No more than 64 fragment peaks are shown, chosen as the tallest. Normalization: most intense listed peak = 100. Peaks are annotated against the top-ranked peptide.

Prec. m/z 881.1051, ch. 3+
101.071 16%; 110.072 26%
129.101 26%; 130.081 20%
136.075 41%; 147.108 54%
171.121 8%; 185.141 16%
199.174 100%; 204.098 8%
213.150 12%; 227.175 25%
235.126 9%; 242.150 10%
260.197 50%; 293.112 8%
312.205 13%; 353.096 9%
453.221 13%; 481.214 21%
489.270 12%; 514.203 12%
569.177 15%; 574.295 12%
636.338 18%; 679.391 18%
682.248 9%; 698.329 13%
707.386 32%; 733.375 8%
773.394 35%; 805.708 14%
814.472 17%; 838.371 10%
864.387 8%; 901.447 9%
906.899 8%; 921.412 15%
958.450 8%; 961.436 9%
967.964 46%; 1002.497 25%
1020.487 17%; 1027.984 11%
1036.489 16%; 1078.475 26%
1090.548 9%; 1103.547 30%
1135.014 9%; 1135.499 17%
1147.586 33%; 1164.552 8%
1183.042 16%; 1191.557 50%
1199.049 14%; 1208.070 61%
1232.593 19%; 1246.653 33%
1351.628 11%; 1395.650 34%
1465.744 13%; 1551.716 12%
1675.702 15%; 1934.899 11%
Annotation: 260.197 y(2) +IK; 489.270 y(4) +ND; 636.338 y(5) +F; 773.394 y(6) +H; 901.447 y(7) +Q; 1002.497 y(8) +T; 1103.547 y(9) +T; 1232.593 y(10) +E; 1395.650 y(11) +Y; 698.329 y(11)++; 1934.899 y(18); 967.964 y(18)++; 1036.489 y(19)++ +H; 1164.552 y(22)++ +GAQ; 1208.070 y(23)++ +S; 227.175 b(2) +LI; 707.386 b(7); 1090.548 b(12); 1147.586 b(13) +G; 574.295 b(13)++; 1246.653 b(14) +V; 1191.557 b(23)++; 129.101 y(1)-H2O; 1027.984 y(19)-NH3++; 1199.049 y(23)-H2O++; 1183.042 b(23)-NH3++; 679.391 a(7); 293.112 YE internal; 514.203 HFND internal; 101.071 imm Q; 110.072 imm H; 136.075 imm Y
Ranked matches:
1. LISGAQHPGSAAGVYETTQHFNDIK [very strong, 99%]
Formula: C116H177N33O38 | Theoretical neutral mass: 2640.2932 Da | Precursor error: +0.1 ppm | Explained intensity: 59% | Backbone bonds with an ion: 15 of 24 | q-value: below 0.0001 | From protein: Lectin, mannose binding 1 like (LMAN1L, Q5F3E6) | Precursor neutral mass: 2640.293 Da | Residues the ladder does not order: G4-Q6, P8-A12, N22-D23, I24-K25

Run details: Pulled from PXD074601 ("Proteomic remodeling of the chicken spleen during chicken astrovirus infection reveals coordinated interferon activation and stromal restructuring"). The sample originates from Gallus gallus. The sample: strain: specific-pathogen-free White Leghorn; material: spleen; time: 4 days post-infection. Proteins were proteolysed with trypsin. The mass spectrometer used for acquisition was Q Exactive.